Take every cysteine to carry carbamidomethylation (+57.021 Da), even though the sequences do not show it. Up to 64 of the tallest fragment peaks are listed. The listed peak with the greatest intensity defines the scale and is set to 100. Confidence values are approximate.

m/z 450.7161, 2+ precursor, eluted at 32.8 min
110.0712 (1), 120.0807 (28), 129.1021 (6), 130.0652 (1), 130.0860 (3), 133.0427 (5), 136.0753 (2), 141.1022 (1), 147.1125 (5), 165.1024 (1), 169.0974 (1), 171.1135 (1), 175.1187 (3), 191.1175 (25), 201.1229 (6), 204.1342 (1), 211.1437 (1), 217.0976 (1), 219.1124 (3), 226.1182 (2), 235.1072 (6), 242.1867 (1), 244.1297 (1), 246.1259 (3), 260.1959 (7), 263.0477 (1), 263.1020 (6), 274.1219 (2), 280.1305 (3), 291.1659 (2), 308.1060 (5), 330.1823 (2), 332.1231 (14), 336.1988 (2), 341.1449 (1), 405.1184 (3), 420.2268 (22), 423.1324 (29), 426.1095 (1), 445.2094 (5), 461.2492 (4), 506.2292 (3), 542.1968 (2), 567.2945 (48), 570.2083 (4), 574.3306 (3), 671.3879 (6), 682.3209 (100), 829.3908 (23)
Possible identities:
- AFDFCLK - 0.99
Modifications: only the fixed ones | Molecular formula: C42H61N9O11S | Calculated mass: 899.4211 Da | Protein: PCI domain-containing protein (PPAR00522_LOCUS13665, A0A7S0YIT4) | Residues: 189-195 | Measured neutral mass: 899.418 Da | Stretches of unproven order: none
Marked peaks: 147.1125 = y1 | 260.1959 = y2 | 420.2268 = y3 | 567.2945 = y4 | 682.3209 = y5 | 829.3908 = y6 | 219.1124 = b2 | 129.1021 = y1-H2O | 130.0860 = y1-NH3 | 242.1867 = y2-H2O | 191.1175 = a2 | 235.1072 = int. FD-CO | 246.1259 = int. CL-CO | 263.1020 = int. FD | 274.1219 = int. CL | 308.1060 = int. FC | 423.1324 = int. DFC | 120.0807 = immonium F | 133.0427 = immonium C(cam)

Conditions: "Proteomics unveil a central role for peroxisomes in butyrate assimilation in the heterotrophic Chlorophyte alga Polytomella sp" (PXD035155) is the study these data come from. The sample was prepared from Polytomella sp. SAG 198.80. The sample: strain: SAG 198.80; material: cells; medium: HBP medium with butyrate (1 gC/L); time: exponential growth phase. The protein sample was treated with trypsin for digestion. These spectra were measured on Q Exactive HF.